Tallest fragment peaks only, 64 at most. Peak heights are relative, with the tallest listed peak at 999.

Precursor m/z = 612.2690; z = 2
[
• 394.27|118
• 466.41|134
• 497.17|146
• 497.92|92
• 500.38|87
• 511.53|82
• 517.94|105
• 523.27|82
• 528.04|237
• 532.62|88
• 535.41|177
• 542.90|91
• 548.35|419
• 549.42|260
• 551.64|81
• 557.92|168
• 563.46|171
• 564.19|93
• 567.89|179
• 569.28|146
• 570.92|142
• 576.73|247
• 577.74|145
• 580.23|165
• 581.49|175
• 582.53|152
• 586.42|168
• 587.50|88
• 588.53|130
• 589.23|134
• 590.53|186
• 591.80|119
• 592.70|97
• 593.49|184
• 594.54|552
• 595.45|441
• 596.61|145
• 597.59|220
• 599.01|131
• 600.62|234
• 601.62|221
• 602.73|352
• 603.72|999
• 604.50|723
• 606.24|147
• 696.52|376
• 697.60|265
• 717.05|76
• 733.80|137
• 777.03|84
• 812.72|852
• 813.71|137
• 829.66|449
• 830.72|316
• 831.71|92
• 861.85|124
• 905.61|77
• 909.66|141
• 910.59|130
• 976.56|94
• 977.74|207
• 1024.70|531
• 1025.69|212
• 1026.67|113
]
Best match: AQDNVDDFGSR [high]
Mods: none
Formula: C49H74N16O21
Calculated mass: 1222.5214 Da
Precursor error: +1.6 ppm
Share of listed intensity explained: 19%
Bond coverage: 6 of 10
Residues whose order the peaks leave open: A1-Q2, N4-V5, G9-R11
Ion assignments:
[
• 394.27|118 unknown
• 466.41|134 y4
• 497.17|146 unknown
• 497.92|92 unknown
• 500.38|87 unknown
• 511.53|82 unknown
• 517.94|105 unknown
• 523.27|82 unknown
• 528.04|237 unknown
• 532.62|88 unknown
• 535.41|177 unknown
• 542.90|91 unknown
• 548.35|419 unknown
• 549.42|260 unknown
• 551.64|81 unknown
• 557.92|168 unknown
• 563.46|171 unknown
• 564.19|93 unknown
• 567.89|179 unknown
• 569.28|146 unknown
• 570.92|142 unknown
• 576.73|247 unknown
• 577.74|145 unknown
• 580.23|165 unknown
• 581.49|175 y5
• 582.53|152 unknown
• 586.42|168 unknown
• 587.50|88 unknown
• 588.53|130 unknown
• 589.23|134 unknown
• 590.53|186 unknown
• 591.80|119 unknown
• 592.70|97 unknown
• 593.49|184 unknown
• 594.54|552 unknown
• 595.45|441 unknown
• 596.61|145 unknown
• 597.59|220 unknown
• 599.01|131 unknown
• 600.62|234 unknown
• 601.62|221 unknown
• 602.73|352 unknown
• 603.72|999 prec-H2O^2
• 604.50|723 unknown
• 606.24|147 unknown
• 696.52|376 y6
• 697.60|265 unknown
• 717.05|76 unknown
• 733.80|137 unknown
• 777.03|84 unknown
• 812.72|852 unknown
• 813.71|137 unknown
• 829.66|449 unknown
• 830.72|316 unknown
• 831.71|92 unknown
• 861.85|124 unknown
• 905.61|77 b8
• 909.66|141 y8
• 910.59|130 unknown
• 976.56|94 unknown
• 977.74|207 unknown
• 1024.70|531 y9
• 1025.69|212 y9 iso1
• 1026.67|113 unknown
]

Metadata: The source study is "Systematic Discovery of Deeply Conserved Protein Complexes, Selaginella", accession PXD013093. The sample under study is from Selaginella moellendorffii. Conditions of this sample: run type: fraction series; material: green tissue; extract: native protein extract, size exclusion chromatography; fraction: SEC fraction 06. Proteins were digested with trypsin. The data come from Orbitrap Fusion Lumos. The fragment scans are low resolution (about ±0.5 m/z).